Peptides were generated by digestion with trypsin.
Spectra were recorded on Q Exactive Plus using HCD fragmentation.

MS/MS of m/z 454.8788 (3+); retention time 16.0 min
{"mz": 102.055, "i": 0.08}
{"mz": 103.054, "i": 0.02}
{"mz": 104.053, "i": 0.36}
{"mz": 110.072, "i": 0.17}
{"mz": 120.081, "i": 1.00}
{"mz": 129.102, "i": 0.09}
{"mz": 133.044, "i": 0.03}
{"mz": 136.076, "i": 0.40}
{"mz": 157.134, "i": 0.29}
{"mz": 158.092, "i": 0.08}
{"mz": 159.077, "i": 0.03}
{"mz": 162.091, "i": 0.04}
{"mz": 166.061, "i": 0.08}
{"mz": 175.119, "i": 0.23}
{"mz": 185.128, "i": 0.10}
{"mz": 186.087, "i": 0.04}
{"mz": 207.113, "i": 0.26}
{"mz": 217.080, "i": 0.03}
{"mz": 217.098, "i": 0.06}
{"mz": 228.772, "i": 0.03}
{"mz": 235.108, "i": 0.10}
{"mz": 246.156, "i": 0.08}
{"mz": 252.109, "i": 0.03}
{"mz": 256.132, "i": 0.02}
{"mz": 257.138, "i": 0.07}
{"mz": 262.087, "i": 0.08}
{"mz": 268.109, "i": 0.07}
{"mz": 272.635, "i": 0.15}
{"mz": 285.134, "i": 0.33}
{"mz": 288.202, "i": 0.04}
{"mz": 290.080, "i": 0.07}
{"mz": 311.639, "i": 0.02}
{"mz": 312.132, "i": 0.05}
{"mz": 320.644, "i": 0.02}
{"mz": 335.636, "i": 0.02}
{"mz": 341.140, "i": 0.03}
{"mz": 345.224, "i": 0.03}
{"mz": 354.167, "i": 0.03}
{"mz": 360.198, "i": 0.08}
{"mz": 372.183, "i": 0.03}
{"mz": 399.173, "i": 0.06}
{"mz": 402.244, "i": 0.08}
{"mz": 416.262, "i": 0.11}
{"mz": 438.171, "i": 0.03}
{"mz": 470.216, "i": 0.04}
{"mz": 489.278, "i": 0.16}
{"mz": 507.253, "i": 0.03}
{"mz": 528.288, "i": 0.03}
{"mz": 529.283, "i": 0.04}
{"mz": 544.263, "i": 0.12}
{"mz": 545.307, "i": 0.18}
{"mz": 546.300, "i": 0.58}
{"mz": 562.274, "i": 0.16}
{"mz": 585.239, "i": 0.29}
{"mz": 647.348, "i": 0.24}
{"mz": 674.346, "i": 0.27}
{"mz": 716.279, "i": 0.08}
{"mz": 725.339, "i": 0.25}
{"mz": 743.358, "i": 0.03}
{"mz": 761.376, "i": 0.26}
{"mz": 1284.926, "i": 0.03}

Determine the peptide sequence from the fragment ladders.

For the precursor at m/z 454.8788 in charge state 3+, the neutral mass is 1361.615 Da.

y-ion series, C-terminus onward, starting at 19.018 (water plus a proton):
y1 175.119: +156.101 = R
y2 288.202: +113.083 = L/I
y3 402.244: +114.042 = N
y4 489.278: +87.034 = S
y5 546.300: +57.022 = G
y6 647.348: +101.048 = T
Taking the last y ion from MH+ leaves 715.27 = a gap, not read here

b ladder, read from the N-terminal end, beginning with a proton (1.007):
b2 285.134: +284.127 = tentatively F + H, order unknown
b3 399.173: +114.039 = N
b4 470.216: +71.043 = A
b5 585.239: +115.023 = D
b6 716.279: +131.040 = M

These steps get as far as (284.127 Da)NADMTGSNLR, leaving the gaps open. Read L as L or I.

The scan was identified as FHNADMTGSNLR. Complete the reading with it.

284.127: FH, 284.127 by calculation
Its calculated mass is 1361.615 Da, and the precursor gives 1361.615.

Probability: 0.99
Fragment ions: 104.053 (immonium M) | 110.072 (immonium H) | 120.081 (immonium F) | 158.092 (y1-NH3) | 159.077 (int TG) | 175.119 (y1) | 186.087 (int NA) | 252.109 (int HN) | 257.138 (a2) | 285.134 (b2) | 288.202 (y2) | 399.173 (b3) | 402.244 (y3) | 438.171 (int HNAD) | 470.216 (b4) | 489.278 (y4) | 528.288 (y5-H2O) | 546.300 (y5) | 585.239 (b5) | 647.348 (y6) | 716.279 (b6)
Likely also present: FSEEAVAR (2+), giving 235.108 (b2) | 246.156 (y2) | 345.224 (y3) | 416.262 (y4) | 545.307 (y5) | 674.346 (y6) | 761.376 (y7)